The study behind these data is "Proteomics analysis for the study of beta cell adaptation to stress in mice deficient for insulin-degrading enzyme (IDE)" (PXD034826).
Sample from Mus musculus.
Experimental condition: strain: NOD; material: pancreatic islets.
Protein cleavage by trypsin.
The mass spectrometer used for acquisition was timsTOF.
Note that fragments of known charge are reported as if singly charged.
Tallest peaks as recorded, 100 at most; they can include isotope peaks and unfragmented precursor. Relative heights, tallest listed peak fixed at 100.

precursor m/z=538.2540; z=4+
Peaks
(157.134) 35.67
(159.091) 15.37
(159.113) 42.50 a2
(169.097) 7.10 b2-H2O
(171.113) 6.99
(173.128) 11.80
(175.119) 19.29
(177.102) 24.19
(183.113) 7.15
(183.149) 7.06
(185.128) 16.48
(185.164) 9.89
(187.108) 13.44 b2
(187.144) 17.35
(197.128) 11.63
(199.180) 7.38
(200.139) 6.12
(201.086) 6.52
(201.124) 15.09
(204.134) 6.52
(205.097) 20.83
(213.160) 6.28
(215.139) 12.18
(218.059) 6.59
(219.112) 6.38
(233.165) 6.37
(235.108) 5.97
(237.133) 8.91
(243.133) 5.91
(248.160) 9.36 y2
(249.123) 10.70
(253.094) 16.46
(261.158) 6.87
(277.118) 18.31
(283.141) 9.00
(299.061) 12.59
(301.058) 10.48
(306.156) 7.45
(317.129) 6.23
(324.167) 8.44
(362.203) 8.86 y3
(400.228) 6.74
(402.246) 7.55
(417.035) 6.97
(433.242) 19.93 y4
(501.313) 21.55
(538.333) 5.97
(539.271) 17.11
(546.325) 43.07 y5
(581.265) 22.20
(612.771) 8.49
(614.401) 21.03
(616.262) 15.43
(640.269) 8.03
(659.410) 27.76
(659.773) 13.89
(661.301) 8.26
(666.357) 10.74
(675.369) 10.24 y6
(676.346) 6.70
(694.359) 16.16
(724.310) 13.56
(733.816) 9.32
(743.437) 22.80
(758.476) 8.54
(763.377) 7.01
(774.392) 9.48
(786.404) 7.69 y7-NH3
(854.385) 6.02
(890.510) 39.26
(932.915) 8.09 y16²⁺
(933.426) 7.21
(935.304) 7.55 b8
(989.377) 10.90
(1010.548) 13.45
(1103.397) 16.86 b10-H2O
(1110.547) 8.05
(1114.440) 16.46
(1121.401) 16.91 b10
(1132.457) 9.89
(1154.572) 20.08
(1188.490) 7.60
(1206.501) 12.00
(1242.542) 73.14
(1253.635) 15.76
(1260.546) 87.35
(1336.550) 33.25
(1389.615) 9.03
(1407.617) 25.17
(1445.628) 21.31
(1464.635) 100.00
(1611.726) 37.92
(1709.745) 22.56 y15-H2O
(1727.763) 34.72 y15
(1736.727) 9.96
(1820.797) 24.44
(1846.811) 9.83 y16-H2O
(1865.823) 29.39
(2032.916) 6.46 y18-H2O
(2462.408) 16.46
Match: VSVHDEDDVSLIQELANTK with a calcium ion in place of two protons (+37.947 Da); the site is not settled (90%)
Protein match: Carboxypeptidase B (Cpb1, B2RS76); Measured neutral mass: 2148.987 Da